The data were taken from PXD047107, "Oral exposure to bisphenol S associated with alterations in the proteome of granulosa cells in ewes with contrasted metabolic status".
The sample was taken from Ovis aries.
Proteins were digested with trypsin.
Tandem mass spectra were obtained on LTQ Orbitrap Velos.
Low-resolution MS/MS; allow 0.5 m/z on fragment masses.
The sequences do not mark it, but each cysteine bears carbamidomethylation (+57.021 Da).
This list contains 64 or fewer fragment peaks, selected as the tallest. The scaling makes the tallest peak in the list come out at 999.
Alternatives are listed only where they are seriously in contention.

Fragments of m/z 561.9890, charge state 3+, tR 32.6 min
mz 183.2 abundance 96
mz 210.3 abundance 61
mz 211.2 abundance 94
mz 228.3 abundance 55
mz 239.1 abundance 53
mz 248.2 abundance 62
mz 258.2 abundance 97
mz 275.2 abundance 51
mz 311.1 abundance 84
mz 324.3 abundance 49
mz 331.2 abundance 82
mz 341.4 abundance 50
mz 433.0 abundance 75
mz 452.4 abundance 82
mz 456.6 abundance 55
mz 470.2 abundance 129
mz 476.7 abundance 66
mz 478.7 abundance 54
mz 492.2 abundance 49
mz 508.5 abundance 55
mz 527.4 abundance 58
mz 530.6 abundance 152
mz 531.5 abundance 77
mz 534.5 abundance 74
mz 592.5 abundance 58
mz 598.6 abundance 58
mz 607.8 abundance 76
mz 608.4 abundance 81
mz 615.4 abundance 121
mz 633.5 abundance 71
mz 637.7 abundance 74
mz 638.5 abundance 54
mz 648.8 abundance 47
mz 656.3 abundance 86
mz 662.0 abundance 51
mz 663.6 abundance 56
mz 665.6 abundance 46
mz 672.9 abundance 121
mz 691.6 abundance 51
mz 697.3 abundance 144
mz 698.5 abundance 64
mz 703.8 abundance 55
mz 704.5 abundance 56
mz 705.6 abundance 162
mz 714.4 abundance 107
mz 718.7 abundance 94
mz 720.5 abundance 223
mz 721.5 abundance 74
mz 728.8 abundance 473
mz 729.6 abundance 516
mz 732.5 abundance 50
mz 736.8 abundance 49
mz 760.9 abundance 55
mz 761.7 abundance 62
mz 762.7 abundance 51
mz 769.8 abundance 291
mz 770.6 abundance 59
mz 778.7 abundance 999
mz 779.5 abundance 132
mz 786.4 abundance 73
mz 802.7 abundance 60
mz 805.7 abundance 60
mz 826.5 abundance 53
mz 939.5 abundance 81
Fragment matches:
- 778.7: y13^2
- 728.8: y12^2
- 769.8: b13^2 or y13-H2O^2
- 705.6: b12^2
- 470.2: b8-NH3^2 or b8-H2O^2
- 615.4: y5
- 258.2: y2-NH3
- 211.2: b2-NH3
- 311.1: b5^2
- 939.5: b8-NH3
- 228.3: b2
- 691.6: b6
- 275.2: y2
- 341.4: b3
- 492.2: b4
- 648.8: b11^2
Top hit: KVIEQAQHINLLQK and a sodium ion in place of a proton (+21.982 Da), position not fixed by the fragments
Confidence: 90%